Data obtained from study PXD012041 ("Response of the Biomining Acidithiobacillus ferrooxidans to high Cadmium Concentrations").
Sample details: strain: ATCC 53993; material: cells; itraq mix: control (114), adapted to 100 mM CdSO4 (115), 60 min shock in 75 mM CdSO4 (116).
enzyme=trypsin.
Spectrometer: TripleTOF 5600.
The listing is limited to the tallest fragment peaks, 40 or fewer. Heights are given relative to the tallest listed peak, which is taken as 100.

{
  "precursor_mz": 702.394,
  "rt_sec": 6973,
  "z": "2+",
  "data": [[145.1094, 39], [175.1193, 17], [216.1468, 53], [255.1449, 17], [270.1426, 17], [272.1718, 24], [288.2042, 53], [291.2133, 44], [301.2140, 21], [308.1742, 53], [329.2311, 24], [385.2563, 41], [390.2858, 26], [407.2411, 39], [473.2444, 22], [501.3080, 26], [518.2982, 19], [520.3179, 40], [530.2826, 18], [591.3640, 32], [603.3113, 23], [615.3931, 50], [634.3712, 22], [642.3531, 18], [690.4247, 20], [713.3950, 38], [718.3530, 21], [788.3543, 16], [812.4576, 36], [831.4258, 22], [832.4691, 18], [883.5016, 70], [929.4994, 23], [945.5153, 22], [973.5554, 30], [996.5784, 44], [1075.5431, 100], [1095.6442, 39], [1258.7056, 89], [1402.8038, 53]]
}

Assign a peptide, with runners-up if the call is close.
(itraq4)-AIPFIDEADLR, 90%

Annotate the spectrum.
145.1094 [tag ion]; 175.1193 [y1]; 216.1468 [b1]; 288.2042 [y2]; 329.2311 [b2]; 603.3113 [y5]; 831.4258 [y7]; 1075.5431 [y9]
Probably mixed in: (itraq4)-YVLAVAAADLPR, charge 2, m/z 701.90; its peaks: 272.1718 [y2]; 385.2563 [y3]; 407.2411 [b2]; 591.3640 [b4]; 713.3950 [y7]; 883.5016 [y9]